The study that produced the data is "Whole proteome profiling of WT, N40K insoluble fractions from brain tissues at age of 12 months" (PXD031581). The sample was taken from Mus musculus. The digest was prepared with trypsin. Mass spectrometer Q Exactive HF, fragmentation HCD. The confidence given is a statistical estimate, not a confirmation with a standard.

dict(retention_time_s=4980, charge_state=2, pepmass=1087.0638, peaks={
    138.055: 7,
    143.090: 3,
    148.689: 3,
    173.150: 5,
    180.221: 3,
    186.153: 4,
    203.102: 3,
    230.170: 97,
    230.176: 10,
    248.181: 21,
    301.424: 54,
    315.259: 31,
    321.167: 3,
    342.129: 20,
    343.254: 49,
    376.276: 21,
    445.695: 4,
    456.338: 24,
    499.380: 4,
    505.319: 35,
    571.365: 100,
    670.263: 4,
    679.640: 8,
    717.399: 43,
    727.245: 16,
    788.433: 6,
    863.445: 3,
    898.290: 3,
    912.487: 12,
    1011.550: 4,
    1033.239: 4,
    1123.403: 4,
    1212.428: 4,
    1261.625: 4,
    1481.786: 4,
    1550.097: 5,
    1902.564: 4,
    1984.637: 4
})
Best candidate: [TMT6plex]-LLDPEDVNMEAPDEK[TMT6plex]
Confidence: firm, 99%
Mods: a TMT 6/10/11-plex tag on the N-terminus and a TMT 6/10/11-plex tag on K15
Formula: C88[13C]8H155N19[15N]2O33S
Calculated monoisotopic mass: 2172.1026 Da
Error: +4.8 ppm
Explained intensity: 70%
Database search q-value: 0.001
Measured neutral mass: 2172.113 Da
Marked peaks:
230.170	tag ion
315.259	a1
342.129	int. DPE
343.254	b1
376.276	y1
456.338	b2
505.319	y2
571.365	b3
717.399	y4
788.433	y5
912.487	b6
1011.550	b7
1261.625	y9